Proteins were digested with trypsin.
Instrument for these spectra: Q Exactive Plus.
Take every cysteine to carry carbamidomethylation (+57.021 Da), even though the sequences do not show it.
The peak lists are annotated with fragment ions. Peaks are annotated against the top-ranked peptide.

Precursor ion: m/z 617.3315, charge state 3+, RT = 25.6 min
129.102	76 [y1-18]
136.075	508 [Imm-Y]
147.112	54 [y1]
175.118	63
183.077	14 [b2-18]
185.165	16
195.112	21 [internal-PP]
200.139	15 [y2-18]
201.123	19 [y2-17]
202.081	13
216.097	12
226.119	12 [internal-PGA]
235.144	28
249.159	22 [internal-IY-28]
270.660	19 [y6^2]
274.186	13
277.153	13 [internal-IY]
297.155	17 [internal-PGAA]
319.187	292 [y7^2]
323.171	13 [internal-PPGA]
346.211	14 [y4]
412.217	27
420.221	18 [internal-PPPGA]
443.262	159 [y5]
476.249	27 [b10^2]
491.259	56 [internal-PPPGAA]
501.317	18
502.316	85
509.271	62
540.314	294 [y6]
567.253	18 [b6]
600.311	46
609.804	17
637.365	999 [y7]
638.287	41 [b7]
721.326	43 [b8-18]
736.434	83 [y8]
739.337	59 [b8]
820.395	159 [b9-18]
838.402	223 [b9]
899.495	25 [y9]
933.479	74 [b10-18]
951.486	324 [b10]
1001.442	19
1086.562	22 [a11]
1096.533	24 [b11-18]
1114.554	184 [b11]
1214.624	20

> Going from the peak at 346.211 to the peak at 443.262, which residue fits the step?
For a gap of 97.051, the match is proline (P), with residue mass 97.053.

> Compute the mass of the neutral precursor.
The neutral mass is 1848.973 Da, from (m/z − 1.00728) × 3.

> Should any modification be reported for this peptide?
No modifications to list.

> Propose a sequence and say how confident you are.
EATGAHATVIYVPPPGAAK, very high

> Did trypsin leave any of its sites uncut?
No site was missed.